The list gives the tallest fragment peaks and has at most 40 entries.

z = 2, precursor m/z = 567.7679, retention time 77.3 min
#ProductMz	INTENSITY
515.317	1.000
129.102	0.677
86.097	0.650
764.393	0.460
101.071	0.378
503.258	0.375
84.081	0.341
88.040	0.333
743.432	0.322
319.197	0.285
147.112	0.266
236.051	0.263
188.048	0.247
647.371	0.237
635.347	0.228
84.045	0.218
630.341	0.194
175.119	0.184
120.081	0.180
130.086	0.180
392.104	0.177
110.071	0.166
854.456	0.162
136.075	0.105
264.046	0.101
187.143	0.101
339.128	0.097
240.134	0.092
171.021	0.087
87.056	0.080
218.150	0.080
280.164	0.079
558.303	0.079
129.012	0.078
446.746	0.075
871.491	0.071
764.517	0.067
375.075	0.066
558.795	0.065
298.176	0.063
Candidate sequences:
- NC(mmts)QLDPVTAK (prob. 99%)
Modifications: methylthio (MMTS) blocking on C2; Calculated monoisotopic mass: 1133.5209 Da; Precursor mass error: +0.3 ppm; Bonds covered: 7 of 9; Source protein: DNA mismatch repair protein MSH2 (MSH2, P25847); Location: 66-75; Species: Saccharomyces cerevisiae; Precursor neutral mass: 1133.521 Da
Assignments:
| m/z | ion |
|---|---|
| 147.112 | y1 |
| 218.150 | y2 |
| 319.197 | y3 |
| 515.317 | y5 |
| 630.341 | y6 |
| 743.432 | y7 |
| 871.491 | y8 |
| 264.046 | b2 |
| 392.104 | b3 |
| 129.102 | y1-H2O |
| 130.086 | y1-NH3 |
| 854.456 | y8-NH3 |
| 375.075 | b3-NH3 |
| 87.056 | a1 |
| 236.051 | a2 |
| 280.164 | int(PVT-H2O) |
| 298.176 | int(PVT) |
| 84.045 | imm. Q-NH3 |
| 84.081 | imm. K-NH3 |
| 86.097 | imm. L/I |
| 88.040 | imm. D |
| 101.071 | imm. Q |

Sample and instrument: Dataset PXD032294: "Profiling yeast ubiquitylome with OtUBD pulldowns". In terms of species, the sample is from Saccharomyces cerevisiae. Peptides were generated by digestion with trypsin. Recorded on Q Exactive.